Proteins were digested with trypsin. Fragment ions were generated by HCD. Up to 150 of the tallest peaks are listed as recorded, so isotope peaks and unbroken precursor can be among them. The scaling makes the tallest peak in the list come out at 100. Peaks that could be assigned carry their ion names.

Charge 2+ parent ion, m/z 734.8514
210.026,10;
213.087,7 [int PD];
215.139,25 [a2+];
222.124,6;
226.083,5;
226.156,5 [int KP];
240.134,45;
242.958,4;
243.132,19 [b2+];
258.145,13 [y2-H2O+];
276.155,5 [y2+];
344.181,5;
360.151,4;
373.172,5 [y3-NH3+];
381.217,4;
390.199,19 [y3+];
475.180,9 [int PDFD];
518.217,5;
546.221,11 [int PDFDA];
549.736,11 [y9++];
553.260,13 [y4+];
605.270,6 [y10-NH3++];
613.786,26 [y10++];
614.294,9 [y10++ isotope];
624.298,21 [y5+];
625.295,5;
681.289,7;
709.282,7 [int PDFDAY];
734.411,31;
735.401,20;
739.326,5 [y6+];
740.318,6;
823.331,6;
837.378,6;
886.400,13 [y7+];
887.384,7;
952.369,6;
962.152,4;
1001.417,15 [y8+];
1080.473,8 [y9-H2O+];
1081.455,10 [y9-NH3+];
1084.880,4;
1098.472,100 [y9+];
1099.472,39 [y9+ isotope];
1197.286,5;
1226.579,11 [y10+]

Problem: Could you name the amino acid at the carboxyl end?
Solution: Lysine (K)

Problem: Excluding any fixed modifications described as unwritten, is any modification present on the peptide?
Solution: None.

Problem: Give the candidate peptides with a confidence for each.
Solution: IEKPDFDAYNEK - 0.99